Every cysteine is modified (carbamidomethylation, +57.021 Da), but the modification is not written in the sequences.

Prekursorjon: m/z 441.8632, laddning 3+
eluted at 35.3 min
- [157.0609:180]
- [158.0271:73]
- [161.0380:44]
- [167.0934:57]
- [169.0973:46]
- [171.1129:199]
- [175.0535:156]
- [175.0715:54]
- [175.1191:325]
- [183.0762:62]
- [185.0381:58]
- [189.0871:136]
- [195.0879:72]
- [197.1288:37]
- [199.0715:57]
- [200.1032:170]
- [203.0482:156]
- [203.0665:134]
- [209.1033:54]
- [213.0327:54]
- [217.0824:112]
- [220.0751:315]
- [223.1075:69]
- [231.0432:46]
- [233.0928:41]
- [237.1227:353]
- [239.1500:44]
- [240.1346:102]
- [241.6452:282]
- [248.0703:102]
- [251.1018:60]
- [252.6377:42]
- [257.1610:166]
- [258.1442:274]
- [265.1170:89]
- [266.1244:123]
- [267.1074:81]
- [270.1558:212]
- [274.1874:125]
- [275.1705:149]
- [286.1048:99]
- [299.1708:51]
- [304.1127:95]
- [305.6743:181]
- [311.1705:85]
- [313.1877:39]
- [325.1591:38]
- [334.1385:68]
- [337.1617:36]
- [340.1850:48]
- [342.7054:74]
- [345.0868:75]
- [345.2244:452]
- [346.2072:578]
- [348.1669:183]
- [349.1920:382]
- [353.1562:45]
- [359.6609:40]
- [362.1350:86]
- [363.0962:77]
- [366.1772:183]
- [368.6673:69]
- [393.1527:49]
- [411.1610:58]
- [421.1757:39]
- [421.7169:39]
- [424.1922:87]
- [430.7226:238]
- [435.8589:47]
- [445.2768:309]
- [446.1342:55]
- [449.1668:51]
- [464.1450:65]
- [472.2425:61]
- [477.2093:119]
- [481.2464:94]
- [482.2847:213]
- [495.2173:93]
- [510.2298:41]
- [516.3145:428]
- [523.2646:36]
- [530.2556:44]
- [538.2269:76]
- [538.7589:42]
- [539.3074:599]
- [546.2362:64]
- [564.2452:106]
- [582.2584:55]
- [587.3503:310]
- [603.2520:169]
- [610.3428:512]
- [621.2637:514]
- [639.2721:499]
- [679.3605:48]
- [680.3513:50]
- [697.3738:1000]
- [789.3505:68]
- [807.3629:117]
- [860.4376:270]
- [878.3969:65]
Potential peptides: {"CSDTYSAGHAVR": "99%"}
Mods: only the fixed ones; Elemental formula: C53H82N18O20S; Theoretical neutral mass: 1322.5673 Da; Matched intensity: 54%; Backbone bonds with an ion: 10 of 11; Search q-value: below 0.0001; Precursor neutral mass: 1322.568 Da; Stretches of unproven order: C1-S2
Ion assignments: 167.0934 (int(GH-CO)); 171.1129 (int(AV)); 175.0715 (int(SD-CO)); 175.1191 (y(1)); 189.0871 (int(DT-CO)); 195.0879 (int(GH)); 199.0715 (int(DT-H2O)); 203.0665 (int(SD)); 209.1033 (int(HA)); 217.0824 (int(DT)); 220.0751 (a(2)); 223.1075 (int(YS-CO)); 233.0928 (int(YS-H2O)); 237.1227 (int(TY-CO)); 241.6452 (y(4)++); 248.0703 (b(2)); 251.1018 (int(YS)); 257.1610 (y(2)-NH3); 265.1170 (int(TY)); 266.1244 (int(AGH)); 270.1558 (y(5)++); 274.1874 (y(2)); 286.1048 (int(SDT-H2O)); 304.1127 (int(SDT)); 305.6743 (y(6)++); 337.1617 (int(AGHA)); 340.1850 (y(7)-H2O++); 345.0868 (b(3)-H2O); 345.2244 (y(3)); 349.1920 (y(7)++); 353.1562 (int(SAGH)); 363.0962 (b(3)); 421.7169 (y(8)-H2O++); 430.7226 (y(8)++); 435.8589 (p-H2O+++); 446.1342 (b(4)-H2O); 464.1450 (b(4)); 472.2425 (y(9)-H2O++); 481.2464 (y(9)++); 482.2847 (y(4)); 538.7589 (y(10)++); 539.3074 (y(5)); 610.3428 (y(6)); 679.3605 (y(7)-H2O); 680.3513 (y(7)-NH3); 697.3738 (y(7)); 860.4376 (y(8))
Apparently also in the isolation window: EVHESGPAAVAQK (3+, m/z 441.56): 275.1705 (y(2)); 346.2072 (y(3)); 366.1772 (b(3)); 445.2768 (y(4)); 495.2173 (b(4)); 516.3145 (y(5)); 587.3503 (y(6)); 639.2721 (b(6)); 807.3629 (b(8)); 878.3969 (b(9))

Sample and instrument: Species listed for the study: Alteromonas macleodii and Ruegeria pomeroyi DSS-3. Conditions of this sample: strain: DSS-3; material: cells; medium: acetate. The digestion used trypsin. MS instrument: Orbitrap Fusion.